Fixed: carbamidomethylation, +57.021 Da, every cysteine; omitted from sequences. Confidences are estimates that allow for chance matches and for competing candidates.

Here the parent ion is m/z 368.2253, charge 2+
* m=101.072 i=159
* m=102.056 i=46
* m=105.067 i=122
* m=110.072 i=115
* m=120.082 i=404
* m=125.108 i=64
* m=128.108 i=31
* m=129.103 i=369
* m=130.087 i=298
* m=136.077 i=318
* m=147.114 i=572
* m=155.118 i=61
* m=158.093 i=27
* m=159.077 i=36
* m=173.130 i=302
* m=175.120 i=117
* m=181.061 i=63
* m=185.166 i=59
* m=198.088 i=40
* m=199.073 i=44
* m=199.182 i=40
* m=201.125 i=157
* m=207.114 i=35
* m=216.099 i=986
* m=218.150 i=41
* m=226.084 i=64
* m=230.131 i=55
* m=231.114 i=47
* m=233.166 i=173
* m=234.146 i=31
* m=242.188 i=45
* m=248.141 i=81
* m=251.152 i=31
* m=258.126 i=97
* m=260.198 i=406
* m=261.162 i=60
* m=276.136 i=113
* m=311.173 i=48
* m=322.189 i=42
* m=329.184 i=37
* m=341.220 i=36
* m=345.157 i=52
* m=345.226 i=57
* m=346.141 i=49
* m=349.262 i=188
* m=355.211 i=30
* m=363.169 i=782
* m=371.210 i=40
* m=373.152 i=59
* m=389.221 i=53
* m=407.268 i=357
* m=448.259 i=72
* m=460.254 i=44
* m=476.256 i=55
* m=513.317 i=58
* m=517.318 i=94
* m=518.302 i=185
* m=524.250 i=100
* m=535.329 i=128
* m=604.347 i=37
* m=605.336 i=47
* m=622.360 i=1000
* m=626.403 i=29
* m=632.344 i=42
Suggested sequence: GASLFIK
Confidence in the match: medium, 80%
Precursor neutral mass: 734.436 Da
Annotation:
* m=101.072 i=159 a2
* m=102.056 i=46 ?
* m=105.067 i=122 ?
* m=110.072 i=115 ?
* m=120.082 i=404 imm(F)
* m=125.108 i=64 ?
* m=128.108 i=31 ?
* m=129.103 i=369 y1-H2O
* m=130.087 i=298 y1-NH3
* m=136.077 i=318 ?
* m=147.114 i=572 y1
* m=155.118 i=61 ?
* m=158.093 i=27 ?
* m=159.077 i=36 ?
* m=173.130 i=302 ?
* m=175.120 i=117 ?
* m=181.061 i=63 ?
* m=185.166 i=59 ?
* m=198.088 i=40 b3-H2O
* m=199.073 i=44 ?
* m=199.182 i=40 ?
* m=201.125 i=157 ?
* m=207.114 i=35 ?
* m=216.099 i=986 b3
* m=218.150 i=41 ?
* m=226.084 i=64 ?
* m=230.131 i=55 ?
* m=231.114 i=47 ?
* m=233.166 i=173 ?
* m=234.146 i=31 ?
* m=242.188 i=45 y2-H2O
* m=248.141 i=81 ?
* m=251.152 i=31 ?
* m=258.126 i=97 ?
* m=260.198 i=406 y2
* m=261.162 i=60 ?
* m=276.136 i=113 ?
* m=311.173 i=48 b4-H2O
* m=322.189 i=42 ?
* m=329.184 i=37 b4
* m=341.220 i=36 ?
* m=345.157 i=52 ?
* m=345.226 i=57 ?
* m=346.141 i=49 ?
* m=349.262 i=188 ?
* m=355.211 i=30 ?
* m=363.169 i=782 ?
* m=371.210 i=40 ?
* m=373.152 i=59 ?
* m=389.221 i=53 ?
* m=407.268 i=357 y3
* m=448.259 i=72 a5
* m=460.254 i=44 ?
* m=476.256 i=55 b5
* m=513.317 i=58 ?
* m=517.318 i=94 ?
* m=518.302 i=185 ?
* m=524.250 i=100 ?
* m=535.329 i=128 ?
* m=604.347 i=37 ?
* m=605.336 i=47 ?
* m=622.360 i=1000 ?
* m=626.403 i=29 ?
* m=632.344 i=42 ?

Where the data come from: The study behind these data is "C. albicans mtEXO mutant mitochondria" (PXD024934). The sample derives from Candida albicans. Experimental condition: material: isolated mitochondria; extract: FASP trypsin digest. Cleaved with trypsin. Setup: LTQ Orbitrap Elite, HCD.